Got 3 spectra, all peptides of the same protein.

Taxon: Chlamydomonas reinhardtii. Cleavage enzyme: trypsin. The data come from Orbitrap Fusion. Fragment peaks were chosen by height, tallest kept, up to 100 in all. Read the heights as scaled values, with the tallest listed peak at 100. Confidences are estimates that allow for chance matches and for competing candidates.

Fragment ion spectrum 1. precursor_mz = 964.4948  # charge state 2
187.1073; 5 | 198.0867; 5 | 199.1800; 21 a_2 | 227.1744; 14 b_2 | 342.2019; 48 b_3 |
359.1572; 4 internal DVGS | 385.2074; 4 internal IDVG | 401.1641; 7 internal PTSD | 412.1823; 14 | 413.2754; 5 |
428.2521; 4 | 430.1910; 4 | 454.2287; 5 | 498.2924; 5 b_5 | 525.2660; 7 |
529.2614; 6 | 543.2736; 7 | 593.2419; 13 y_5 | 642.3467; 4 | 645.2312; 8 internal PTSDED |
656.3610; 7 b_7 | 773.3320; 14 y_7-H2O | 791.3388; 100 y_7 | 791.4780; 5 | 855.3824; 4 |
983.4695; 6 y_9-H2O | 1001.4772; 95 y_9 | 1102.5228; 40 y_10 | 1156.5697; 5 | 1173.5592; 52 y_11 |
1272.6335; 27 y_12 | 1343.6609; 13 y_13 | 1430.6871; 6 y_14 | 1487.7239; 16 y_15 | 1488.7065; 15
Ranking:
* LIDVGSAVATPLPTSDEDK 99%

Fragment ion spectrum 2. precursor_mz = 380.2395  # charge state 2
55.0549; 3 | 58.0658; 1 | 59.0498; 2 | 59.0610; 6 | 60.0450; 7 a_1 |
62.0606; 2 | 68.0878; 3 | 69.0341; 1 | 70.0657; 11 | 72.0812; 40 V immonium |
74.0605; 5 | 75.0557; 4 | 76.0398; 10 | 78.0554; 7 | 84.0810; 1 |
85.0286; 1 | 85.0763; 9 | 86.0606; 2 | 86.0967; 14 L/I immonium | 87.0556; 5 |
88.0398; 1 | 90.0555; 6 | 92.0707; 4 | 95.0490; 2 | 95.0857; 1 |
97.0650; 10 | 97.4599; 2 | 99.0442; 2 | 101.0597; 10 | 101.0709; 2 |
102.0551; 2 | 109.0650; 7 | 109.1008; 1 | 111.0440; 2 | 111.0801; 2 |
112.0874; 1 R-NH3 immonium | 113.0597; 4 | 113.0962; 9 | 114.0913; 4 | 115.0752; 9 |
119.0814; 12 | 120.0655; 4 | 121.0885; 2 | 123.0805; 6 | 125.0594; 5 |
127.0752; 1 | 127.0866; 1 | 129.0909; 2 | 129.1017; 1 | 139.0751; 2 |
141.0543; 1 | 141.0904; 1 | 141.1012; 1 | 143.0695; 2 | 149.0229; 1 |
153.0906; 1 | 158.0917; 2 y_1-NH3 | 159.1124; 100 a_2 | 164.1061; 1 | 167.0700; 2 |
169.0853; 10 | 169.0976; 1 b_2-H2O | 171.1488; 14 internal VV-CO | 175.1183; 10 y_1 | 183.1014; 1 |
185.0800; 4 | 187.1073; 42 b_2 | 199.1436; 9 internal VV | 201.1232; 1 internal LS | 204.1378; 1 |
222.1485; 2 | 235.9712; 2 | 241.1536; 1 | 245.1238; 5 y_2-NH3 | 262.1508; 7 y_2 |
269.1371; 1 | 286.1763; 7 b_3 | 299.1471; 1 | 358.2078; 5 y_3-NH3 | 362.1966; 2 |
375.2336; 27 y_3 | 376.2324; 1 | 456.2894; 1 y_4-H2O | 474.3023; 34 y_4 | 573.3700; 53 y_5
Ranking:
* SVVVLSR 98%

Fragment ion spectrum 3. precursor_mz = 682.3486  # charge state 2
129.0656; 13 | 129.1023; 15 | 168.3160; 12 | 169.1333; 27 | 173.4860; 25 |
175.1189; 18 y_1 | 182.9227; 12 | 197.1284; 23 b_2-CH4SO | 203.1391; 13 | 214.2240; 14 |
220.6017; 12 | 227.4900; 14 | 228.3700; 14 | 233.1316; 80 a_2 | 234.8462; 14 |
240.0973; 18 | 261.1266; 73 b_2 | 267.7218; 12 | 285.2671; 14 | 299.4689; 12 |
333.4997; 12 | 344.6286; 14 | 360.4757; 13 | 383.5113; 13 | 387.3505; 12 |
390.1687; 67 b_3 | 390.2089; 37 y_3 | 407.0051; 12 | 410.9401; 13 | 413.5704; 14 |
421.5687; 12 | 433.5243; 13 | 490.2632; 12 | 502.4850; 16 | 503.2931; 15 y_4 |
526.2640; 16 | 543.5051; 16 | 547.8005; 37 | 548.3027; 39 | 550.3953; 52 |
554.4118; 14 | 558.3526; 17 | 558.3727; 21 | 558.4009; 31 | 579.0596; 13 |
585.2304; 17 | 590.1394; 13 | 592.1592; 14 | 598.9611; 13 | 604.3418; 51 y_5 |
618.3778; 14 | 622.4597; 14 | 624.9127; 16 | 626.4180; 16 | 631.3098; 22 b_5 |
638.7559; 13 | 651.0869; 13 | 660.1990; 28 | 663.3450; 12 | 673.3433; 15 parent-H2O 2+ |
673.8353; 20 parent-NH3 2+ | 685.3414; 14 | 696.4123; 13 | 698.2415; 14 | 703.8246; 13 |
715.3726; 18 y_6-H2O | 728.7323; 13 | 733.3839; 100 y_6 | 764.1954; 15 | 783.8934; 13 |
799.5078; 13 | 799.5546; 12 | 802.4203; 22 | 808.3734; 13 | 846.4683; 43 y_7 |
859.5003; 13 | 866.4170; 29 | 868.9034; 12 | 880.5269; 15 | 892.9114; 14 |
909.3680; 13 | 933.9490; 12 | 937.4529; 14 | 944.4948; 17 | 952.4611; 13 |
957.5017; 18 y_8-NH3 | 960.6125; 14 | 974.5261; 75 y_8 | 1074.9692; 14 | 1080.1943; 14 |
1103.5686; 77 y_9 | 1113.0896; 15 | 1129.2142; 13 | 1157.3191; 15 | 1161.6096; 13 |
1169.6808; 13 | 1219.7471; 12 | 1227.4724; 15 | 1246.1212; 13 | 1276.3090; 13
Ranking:
* M[Oxidation]LEQLETIQSR 99%

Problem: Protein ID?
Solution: Corrinoid adenosyltransferase MMAB (CHLRE_01g005850v5, A0A2K3E513).

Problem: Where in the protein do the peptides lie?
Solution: MLEQLETIQSR (53-63), LIDVGSAVATPLPTSDEDK (64-82), SVVVLSR (139-145).

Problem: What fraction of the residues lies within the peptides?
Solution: 37 out of 187 residues (20%).